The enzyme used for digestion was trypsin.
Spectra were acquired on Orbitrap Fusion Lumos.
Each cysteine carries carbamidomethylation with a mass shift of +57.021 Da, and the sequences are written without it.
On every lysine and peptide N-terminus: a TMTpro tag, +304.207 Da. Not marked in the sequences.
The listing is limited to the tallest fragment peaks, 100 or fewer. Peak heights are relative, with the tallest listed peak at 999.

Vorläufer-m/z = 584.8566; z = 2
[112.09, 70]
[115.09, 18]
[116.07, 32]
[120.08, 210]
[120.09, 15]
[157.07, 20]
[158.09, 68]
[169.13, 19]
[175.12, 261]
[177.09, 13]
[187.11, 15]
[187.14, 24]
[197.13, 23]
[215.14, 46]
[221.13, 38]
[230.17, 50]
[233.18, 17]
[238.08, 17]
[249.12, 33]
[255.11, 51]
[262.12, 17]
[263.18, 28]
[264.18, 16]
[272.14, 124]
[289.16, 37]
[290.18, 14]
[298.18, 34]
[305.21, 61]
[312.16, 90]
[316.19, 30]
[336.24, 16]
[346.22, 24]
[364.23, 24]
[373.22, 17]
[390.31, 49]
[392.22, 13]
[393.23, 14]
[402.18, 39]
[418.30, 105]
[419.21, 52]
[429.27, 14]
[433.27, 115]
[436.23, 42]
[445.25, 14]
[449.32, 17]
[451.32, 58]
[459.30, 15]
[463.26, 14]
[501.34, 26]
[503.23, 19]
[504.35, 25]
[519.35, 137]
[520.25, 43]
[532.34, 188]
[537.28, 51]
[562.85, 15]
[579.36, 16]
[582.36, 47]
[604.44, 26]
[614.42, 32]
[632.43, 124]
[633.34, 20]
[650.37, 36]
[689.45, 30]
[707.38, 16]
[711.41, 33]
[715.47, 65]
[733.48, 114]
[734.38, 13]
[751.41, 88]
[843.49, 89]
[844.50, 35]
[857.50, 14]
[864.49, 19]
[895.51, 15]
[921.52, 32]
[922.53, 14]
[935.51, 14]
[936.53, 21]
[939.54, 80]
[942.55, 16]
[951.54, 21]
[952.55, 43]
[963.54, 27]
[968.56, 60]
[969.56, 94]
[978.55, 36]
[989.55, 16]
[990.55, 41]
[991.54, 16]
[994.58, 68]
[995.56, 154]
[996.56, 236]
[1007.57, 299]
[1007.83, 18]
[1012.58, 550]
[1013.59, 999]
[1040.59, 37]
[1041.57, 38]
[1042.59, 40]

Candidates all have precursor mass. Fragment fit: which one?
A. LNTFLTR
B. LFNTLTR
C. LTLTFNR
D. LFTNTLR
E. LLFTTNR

The answer is LTLTFNR, option C.

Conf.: near certain, 99%
Annotation: 175.12 -> y1 | 120.08 -> imm F | 519.35 -> b2 | 632.43 -> b3 | 272.14 -> y2-NH3 | 733.48 -> b4 | 418.30 -> b1 | 751.41 -> y6 | 112.09 -> imm R-NH3 | 158.09 -> y1-NH3 | 994.58 -> b6 | 715.47 -> b4-H2O | 305.21 -> intact tag | 419.21 -> y3-NH3 | 537.28 -> y4 | 390.31 -> a1 | 520.25 -> y4-NH3 | 436.23 -> y3 | 289.16 -> y2 | 650.37 -> y5 | 298.18 -> int(TLT-H2O) | 614.42 -> b3-H2O | 316.19 -> int(TLT) | 501.34 -> b2-H2O | 604.44 -> a3 | 633.34 -> y5-NH3 | 463.26 -> int(TLTF) | 734.38 -> y6-NH3